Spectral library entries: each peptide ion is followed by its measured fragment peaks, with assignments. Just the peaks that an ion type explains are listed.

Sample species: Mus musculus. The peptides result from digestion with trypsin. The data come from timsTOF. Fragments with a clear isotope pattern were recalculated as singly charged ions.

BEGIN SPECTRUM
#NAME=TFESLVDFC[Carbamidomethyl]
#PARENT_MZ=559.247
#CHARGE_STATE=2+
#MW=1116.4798
#m/z I(rel) Ion
84.045 1 Imm-E-H2O
86.097 17 Imm-L/I
88.040 1 Imm-D
102.055 1 Imm-E
120.081 34 Imm-F
133.043 20 Imm-C(cam)
173.129 3 internal-SL-CO
179.048 100 y1
185.165 1 internal-LV-CO
199.071 2 internal-ES-H2O
201.123 6 internal-SL
213.160 1 internal-LV
215.103 2 internal-VD
217.081 1 internal-ES
221.128 25 a2
231.113 2 b2-H2O
235.107 8 internal-DF-CO
249.123 14 b2
263.102 2 internal-DF
277.118 5 internal-FE
300.192 1 internal-SLV
312.155 4 internal-ESL-H2O
326.117 18 y2
328.187 1 internal-LVD
330.166 3 internal-ESL
346.140 4 internal-FES-H2O
360.157 2 b3-H2O
364.149 3 internal-FES
378.165 5 b3
415.217 1 internal-SLVD
423.133 2 y3-H2O
441.141 2 y3
447.187 6 b4-H2O
465.197 3 b4
550.288 2 a5
578.282 2 b5
659.340 1 b6-H2O
END SPECTRUM
Estimated confidence: confident

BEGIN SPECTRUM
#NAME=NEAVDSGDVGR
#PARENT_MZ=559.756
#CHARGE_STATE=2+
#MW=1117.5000
#m/z I(rel) Ion
84.045 55 Imm-E-H2O
87.056 31 a1
88.040 27 Imm-D
102.056 70 Imm-E
175.119 37 y1
216.098 53 a2
226.083 38 b2-H2O
244.093 100 b2
298.104 13 b3-NH3
300.154 52 internal-EAV
315.130 63 b3
331.208 44 y3
590.291 46 y6
705.318 75 y7
804.385 52 y8
875.422 65 y9
END SPECTRUM
Estimated confidence: confident